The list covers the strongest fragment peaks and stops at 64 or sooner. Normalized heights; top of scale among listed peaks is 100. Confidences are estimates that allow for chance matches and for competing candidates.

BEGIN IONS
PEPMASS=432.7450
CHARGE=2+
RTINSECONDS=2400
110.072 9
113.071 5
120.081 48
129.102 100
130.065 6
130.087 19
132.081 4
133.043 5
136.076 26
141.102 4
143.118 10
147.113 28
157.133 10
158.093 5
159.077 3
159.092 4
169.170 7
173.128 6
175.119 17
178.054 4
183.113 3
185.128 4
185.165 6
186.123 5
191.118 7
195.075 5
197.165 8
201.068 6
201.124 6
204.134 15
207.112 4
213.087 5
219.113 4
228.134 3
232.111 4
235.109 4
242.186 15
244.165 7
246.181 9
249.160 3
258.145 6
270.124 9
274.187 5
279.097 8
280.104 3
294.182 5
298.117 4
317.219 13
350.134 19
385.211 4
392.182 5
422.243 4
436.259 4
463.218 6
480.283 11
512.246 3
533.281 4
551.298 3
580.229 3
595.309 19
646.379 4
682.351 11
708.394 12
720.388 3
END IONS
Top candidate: [Carbamidomethyl]-VIDYAVK, probability 90%
Elemental formula: C40H65N9O12 | Theoretical neutral mass: 863.4753 Da | Matched intensity: 49% | Species: Tenebrio molitor | Order not shown by the fragments: none
Annotated peaks: a1+ 129.10, y1-NH3+ 130.09, imm. Y 136.08, y1+ 147.11, internal YA-CO 207.11, internal YA 235.11, a2+ 242.19, y2+ 246.18, internal DY 279.10, y3+ 317.22, internal DYA 350.13, b3+ 385.21, internal IDY 392.18, internal IDYA 463.22, y4+ 480.28, y5+ 595.31, y6+ 708.39

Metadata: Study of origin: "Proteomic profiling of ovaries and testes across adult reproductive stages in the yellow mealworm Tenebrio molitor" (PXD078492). The sample was taken from Tenebrio molitor. The peptides result from digestion with trypsin. Fragment spectra were generated by HCD and measured on Q Exactive HF.